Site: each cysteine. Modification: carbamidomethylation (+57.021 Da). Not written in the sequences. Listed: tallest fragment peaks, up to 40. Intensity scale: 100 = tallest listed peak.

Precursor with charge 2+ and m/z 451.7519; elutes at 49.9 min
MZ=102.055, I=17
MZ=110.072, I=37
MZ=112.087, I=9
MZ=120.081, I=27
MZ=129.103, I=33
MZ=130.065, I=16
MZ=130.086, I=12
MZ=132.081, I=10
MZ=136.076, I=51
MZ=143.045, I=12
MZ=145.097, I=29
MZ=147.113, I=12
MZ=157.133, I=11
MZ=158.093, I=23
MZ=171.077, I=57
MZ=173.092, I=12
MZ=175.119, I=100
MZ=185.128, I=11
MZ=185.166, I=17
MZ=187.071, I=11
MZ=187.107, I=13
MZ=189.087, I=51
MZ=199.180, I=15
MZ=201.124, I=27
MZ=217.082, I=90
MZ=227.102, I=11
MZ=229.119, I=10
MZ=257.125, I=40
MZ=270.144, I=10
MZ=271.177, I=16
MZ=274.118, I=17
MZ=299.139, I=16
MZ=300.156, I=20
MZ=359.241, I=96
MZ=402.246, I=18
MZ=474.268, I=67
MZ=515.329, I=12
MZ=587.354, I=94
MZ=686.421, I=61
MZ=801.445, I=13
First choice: TDVLDALR
Assignment confidence: firm
PTMs: none
Calculated mass: 901.4869 Da
Precursor mass error: +2.6 ppm
Backbone bonds with an ion: 6 of 7
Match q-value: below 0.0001
Stretches of unproven order: A6-L7
Interpreted peaks:
- R-NH3 immonium, 112.087
- internal AL-CO, 157.133
- y1-NH3, 158.093
- y1, 175.119
- internal AL, 185.128
- internal DA, 187.071
- a2, 189.087
- internal LD-CO, 201.124
- b2, 217.082
- internal LD, 229.119
- y2-NH3, 271.177
- internal LDA, 300.156
- y3, 359.241
- y4, 474.268
- y5, 587.354
- y6, 686.421
- y7, 801.445

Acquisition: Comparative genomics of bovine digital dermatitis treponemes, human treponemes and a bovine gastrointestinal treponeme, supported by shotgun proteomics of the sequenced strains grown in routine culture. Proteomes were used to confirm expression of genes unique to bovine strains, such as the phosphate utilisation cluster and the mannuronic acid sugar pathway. Conditions of this sample: material: cell pellet. Peptides were generated by digestion with trypsin. MS instrument: Q Exactive.